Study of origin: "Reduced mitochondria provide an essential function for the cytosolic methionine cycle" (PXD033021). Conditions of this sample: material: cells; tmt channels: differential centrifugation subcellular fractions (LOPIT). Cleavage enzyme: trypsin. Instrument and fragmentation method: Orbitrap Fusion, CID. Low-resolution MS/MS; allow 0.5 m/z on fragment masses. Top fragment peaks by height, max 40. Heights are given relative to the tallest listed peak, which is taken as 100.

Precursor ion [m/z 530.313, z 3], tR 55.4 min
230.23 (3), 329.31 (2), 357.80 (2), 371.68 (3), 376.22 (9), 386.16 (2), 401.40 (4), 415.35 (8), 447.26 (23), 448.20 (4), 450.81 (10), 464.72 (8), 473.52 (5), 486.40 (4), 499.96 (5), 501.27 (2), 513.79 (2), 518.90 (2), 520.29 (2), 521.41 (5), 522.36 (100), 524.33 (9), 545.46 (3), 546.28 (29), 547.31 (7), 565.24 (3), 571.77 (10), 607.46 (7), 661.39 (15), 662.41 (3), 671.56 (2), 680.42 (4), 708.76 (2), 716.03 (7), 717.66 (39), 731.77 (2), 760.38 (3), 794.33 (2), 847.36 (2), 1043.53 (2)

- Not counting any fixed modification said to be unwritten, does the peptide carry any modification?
  Yes. To report: a TMT 6/10/11-plex tag on the N-terminus, carbamidomethylation on C4 and a TMT 6/10/11-plex tag on K10.

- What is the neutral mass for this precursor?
  In daltons, 1587.917, from (m/z − 1.00728) × 3.

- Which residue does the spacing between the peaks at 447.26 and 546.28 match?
  The interval measures 99.02 and matches valine (V), residue mass 99.07.

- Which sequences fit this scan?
  [+229.1629]-RPVC[+57.0215]SVDVAK[+229.1629]
Match confidence: 0.99

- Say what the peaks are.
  {"376.22": "y1", "447.26": "y2", "546.28": "y3", "661.39": "y4", "760.38": "y5", "386.16": "b1", "464.72": "b6^2+", "1043.53": "b7", "522.36": "b7^2+", "571.77": "b8^2+", "607.46": "b9^2+", "565.24": "b3-NH3", "524.33": "prec-H2O^3+", "448.20": "y2 M+1", "547.31": "y3 M+1", "662.41": "y4 M+1"}